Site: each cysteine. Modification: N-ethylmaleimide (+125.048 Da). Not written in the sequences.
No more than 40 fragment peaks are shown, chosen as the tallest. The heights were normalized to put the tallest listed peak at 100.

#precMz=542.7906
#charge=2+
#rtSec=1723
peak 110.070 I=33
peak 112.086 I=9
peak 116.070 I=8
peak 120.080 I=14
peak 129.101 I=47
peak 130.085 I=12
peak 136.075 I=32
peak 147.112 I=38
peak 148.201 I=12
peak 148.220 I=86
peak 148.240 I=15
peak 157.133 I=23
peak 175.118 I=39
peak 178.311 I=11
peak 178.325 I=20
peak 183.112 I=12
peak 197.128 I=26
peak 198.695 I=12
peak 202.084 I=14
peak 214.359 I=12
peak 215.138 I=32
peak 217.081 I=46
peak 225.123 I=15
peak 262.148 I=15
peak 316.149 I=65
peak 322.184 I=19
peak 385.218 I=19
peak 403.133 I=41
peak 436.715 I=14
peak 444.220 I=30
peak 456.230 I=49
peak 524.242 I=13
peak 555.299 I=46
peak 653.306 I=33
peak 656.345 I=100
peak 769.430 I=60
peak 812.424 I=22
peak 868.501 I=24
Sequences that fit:
#1 TDVLTVGHSR (firm, 99%)
Theoretical neutral mass: 1083.5673 Da
Error: -0.6 ppm
Backbone bonds with an ion: 7 of 9
Specificity: one end was not made by the enzyme
Stretches of unproven order: T1-D2, G7-H8
Annotation: y1 175.118 | y2 262.148 | y4 456.230 | y5 555.299 | y6 656.345 | y7 769.430 | y7²⁺ 385.218 | y8 868.501 | b2 217.081 | b3 316.149 | internal-LT-H2O 197.128 | internal-LT 215.138 | immonium H 110.070 | immonium R-NH3 112.086

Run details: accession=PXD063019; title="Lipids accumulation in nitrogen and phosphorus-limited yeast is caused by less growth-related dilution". Species in the dataset: Yarrowia lipolytica and Rhodotorula toruloides. Sample conditions: strain: IFO0880; material: cells; method: label-free data-dependent acquisition, Orbitrap Fusion Lumos. Proteolysis was carried out with trypsin. Tandem mass spectra were obtained by HCD.